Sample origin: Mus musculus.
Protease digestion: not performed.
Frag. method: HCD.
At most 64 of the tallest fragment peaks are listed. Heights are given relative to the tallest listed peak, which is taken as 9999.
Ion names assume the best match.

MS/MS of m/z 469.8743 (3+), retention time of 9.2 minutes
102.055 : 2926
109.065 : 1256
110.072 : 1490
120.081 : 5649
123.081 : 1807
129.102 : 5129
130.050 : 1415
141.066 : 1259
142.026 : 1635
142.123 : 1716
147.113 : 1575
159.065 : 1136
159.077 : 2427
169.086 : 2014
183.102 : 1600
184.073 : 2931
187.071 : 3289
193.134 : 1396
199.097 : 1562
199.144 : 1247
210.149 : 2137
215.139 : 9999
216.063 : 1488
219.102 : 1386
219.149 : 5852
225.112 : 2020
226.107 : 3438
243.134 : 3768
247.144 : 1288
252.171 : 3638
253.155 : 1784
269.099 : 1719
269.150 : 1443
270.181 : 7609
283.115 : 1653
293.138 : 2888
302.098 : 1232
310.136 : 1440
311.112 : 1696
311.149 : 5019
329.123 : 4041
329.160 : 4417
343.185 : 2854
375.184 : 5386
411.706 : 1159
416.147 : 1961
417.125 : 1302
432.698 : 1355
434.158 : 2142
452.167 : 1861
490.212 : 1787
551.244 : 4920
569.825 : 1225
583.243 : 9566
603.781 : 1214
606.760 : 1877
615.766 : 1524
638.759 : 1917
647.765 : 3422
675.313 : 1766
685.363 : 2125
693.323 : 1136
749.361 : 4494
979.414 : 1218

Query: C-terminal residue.
Residue: lysine (K).

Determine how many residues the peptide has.
It has 12 residues.

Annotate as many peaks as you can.
147.113 y1 | 749.361 y6 | 375.184 y6++ | 432.698 y7++ | 979.414 y8 | 490.212 y8++ | 583.243 y10++ | 647.765 y11++ | 243.134 b2 | 129.102 y1-H2O | 685.363 y6-CH4SO | 343.185 y6-CH4SO++ | 551.244 y10-CH4SO++ | 615.766 y11-CH4SO++ | 638.759 y11-H2O++ | 215.139 a2 | 302.098 internal-GED | 417.125 internal-GEDD | 102.055 imm(E)

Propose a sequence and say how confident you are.
  LEGEDDPDRSM[Oxidation]K, 99%

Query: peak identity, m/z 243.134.
m/z 243.134 is b2: the first 2 residues (LE), charge 1+.

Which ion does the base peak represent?
That's a2 at m/z 215.139, in other words the first 2 residues (LE), charge 1+, minus CO.

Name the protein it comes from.
Chromogranin-A (Chga, P26339), residues 374 to 385.

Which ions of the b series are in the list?
b2.